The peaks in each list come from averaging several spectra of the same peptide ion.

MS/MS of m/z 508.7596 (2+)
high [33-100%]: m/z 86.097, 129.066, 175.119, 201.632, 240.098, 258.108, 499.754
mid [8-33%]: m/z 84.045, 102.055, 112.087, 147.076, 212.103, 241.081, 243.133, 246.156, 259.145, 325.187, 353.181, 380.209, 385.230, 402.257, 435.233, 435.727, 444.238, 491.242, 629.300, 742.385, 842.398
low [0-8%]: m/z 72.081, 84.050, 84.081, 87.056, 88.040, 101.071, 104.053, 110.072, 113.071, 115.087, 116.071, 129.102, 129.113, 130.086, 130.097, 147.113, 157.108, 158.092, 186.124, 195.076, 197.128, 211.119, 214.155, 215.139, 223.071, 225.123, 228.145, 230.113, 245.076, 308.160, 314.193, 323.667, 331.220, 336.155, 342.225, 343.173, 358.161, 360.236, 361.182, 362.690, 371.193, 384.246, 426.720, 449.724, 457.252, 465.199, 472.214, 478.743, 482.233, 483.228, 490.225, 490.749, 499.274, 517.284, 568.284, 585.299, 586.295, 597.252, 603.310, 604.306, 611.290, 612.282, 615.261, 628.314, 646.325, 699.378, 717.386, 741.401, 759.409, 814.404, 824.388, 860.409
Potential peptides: {"EQLEDARR": "99%"}
Calculated mass: 1015.5047 Da
Share of listed intensity explained: 71%
Bond coverage: 7 of 7
Peak labels: 84.045 = E-H2O immonium, 86.097 = L/I immonium, 88.040 = D immonium, 101.071 = Q immonium, 102.055 = a1, 112.087 = R-NH3 immonium, 129.113 = R immonium, 157.108 = y1-H2O, 158.092 = y1-NH3, 175.119 = y1, 215.139 = internal LE-CO, 225.123 = internal LE-H2O, 228.145 = internal AR, 230.113 = a2, 240.098 = b2-H2O, 241.081 = b2-NH3, 243.133 = internal LE, 245.076 = internal ED, 258.108 = b2, 259.145 = y4^2, 314.193 = y2-NH3, 323.667 = y5^2, 331.220 = y2, 343.173 = internal DAR, 353.181 = b3-H2O, 358.161 = internal LED, 371.193 = b3, 380.209 = y6^2, 384.246 = y3-H2O, 385.230 = y3-NH3, 402.257 = y3, 435.233 = y7-H2O^2, 435.727 = y7-NH3^2, 444.238 = y7^2, 472.214 = internal EDAR, 499.274 = y4-H2O, 499.754 = prec-H2O^2, 517.284 = y4, 597.252 = b5-H2O, 615.261 = b5, 628.314 = y5-H2O, 629.300 = y5-NH3, 646.325 = y5, 741.401 = y6-H2O, 742.385 = y6-NH3, 759.409 = y6, 814.404 = a7, 824.388 = b7-H2O, 842.398 = b7

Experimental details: Species sampled: Escherichia coli. Fragmentation type: HCD.